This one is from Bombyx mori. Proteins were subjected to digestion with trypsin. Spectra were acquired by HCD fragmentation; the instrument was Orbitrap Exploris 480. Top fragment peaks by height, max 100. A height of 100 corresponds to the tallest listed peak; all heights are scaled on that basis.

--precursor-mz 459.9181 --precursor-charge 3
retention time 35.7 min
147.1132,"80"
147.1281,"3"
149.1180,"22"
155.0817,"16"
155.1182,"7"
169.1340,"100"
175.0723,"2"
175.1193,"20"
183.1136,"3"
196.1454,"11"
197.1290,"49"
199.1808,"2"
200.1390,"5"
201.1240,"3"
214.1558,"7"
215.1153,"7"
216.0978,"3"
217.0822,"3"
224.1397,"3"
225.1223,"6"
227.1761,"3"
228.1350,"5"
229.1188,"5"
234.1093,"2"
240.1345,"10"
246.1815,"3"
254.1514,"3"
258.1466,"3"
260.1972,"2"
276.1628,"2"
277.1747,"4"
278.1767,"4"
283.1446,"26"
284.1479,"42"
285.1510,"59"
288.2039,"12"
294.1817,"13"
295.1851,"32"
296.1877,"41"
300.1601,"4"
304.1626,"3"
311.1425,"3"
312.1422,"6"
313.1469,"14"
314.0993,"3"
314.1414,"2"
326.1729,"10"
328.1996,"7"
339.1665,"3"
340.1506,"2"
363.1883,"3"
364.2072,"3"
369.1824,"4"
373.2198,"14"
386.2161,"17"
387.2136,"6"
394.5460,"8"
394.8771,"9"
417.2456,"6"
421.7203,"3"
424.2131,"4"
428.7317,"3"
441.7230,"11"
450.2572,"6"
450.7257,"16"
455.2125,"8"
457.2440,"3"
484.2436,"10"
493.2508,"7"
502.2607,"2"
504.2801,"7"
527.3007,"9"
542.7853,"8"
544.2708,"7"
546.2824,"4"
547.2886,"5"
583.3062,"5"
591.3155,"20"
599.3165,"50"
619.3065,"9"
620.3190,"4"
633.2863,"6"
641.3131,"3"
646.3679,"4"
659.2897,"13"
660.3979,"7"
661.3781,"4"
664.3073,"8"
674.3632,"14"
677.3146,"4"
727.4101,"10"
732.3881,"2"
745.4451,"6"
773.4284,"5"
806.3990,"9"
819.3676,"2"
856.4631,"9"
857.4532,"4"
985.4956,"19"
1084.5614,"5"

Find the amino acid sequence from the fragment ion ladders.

The precursor's neutral mass is 1376.732 Da, given m/z 459.9181 and charge 3+.

y-ion series, C-terminus onward, starting at 19.018 (water plus a proton):
y1 175.1193: +156.1015 = R
y2 276.1628: +101.0435 = T
y3 373.2198: +97.0570 = P
y4 502.2607: +129.0409 = E
y5 599.3165: +97.0558 = P
y6 727.4101: +128.0936 = K
y7 856.4631: +129.0530 = E
y8 985.4956: +129.0325 = E
y9 1084.5614: +99.0658 = V
How far from the last y ion to MH+? 293.18 = possibly H + R

Take a proton (1.007) as the start and read the b series from the N-terminus:
b2 197.1290: +196.1217 = possibly P + V
b3 294.1817: +97.0527 = P

That gives <gap 196.1217>PVEEKPEPTR; these steps do not settle the rest.

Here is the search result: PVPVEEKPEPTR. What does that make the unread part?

PV weighs 196.121, for the gap of 196.1217.
Calculated mass 1376.730 Da; observed 1376.732 Da.

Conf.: 99%
Fragment ions:
a2	169.13
y1	175.12
b2	197.13
y2	276.16
b3	294.18
y5^2	300.16
int. PVE	326.17
y6^2	364.21
y3	373.22
y10^3	394.55
y10^3 iso1	394.88
y7^2	428.73
int. PVEE	455.21
int. EEKP	484.24
y8^2	493.25
y4	502.26
b5-H2O	504.28
y9^2	542.79
int. PVEEK	583.31
y10^2	591.32
y5	599.32
y6	727.41
y7	856.46
y8	985.50
y9	1084.56